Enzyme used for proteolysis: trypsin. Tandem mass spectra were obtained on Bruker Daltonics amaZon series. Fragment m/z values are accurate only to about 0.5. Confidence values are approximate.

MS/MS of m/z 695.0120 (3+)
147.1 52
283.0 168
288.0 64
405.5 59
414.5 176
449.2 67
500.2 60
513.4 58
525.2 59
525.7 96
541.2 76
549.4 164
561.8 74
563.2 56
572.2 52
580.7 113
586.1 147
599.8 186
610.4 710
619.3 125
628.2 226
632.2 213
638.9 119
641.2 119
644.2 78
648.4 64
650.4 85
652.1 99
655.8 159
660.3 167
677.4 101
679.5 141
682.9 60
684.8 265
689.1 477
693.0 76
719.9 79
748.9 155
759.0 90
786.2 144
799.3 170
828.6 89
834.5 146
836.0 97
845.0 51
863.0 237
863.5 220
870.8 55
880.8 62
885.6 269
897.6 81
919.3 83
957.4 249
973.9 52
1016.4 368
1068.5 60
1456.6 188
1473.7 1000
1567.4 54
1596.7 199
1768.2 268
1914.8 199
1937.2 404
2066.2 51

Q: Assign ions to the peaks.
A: y1 +K 147.1; y4 +PAV 414.5; y5 +V 513.4; y6 +P 610.4; y8 +MS 828.6; y9 +G 885.6; y10 +M 1016.4; y13++ +PSV 650.4; y15 +C(cam)H 1596.7; y15++ 799.3; y16++ +A 834.5; y17++ +G 863.0; y19++ +GM 957.4; b12++ 599.8; b13++ +G 628.2; b15 +MS 1473.7; b16++ +P 786.2; b20 1937.2; y7-H2O 679.5; y11-H2O++ 549.4; b11-H2O++ 525.2; b14-H2O++ 684.8; b19++ or y18-H2O++ 919.3; precursor-H2O+++ 689.1

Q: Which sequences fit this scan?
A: AVGMGAC(cam)HPSVMGMSPVPAVK
Match probability: 99%

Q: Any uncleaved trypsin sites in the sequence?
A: It has none.